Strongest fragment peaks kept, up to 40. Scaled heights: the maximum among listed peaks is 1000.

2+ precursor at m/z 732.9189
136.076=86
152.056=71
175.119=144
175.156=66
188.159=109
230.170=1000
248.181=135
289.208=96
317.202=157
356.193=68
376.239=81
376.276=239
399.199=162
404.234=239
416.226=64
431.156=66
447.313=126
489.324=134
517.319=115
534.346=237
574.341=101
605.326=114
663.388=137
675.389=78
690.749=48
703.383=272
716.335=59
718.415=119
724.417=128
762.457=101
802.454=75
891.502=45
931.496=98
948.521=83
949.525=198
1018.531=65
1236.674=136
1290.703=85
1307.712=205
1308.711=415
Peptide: [TMT6plex]-SSIGEVESAK[TMT6plex], confident
PTMs: a TMT 6/10/11-plex tag on the N-terminus and a TMT 6/10/11-plex tag on K10 | Chemical formula: C57[13C]8H111N13[15N]2O22 | Cleavages seen: 9 of 9 | Protein: ELAV-like protein 1 (Elavl1, P70372) | Protein positions: 41-50 | Cleavage: one end was not made by the enzyme | Stretches of unproven order: none
Peak annotations: 376.276 y1 | 447.313 y2 | 534.346 y3 | 663.388 y4 | 762.457 y5 | 891.502 y6 | 948.521 y7 | 317.202 b1 | 404.234 b2 | 517.319 b3 | 574.341 b4 | 703.383 b5 | 802.454 b6 | 931.496 b7 | 1018.531 b8 | 289.208 a1 | 376.239 a2 | 489.324 a3 | 675.389 a5 | 230.170 whole tag

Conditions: The sample was obtained from Mus musculus. Organ cryosections UV-crosslinked (254 nm) or not, lysed, poly(A) RNPs captured on LNA2.T beads and RNase-eluted; SP3 digestion, TMT10plex labelling, high-pH fractionation; nano-LC C18 on Orbitrap Fusion Lumos, positive DDA. Sample details: strain: C57BL/6J; genotype: wild type. Protease: trypsin. Mass spectrometer: Orbitrap Fusion Lumos.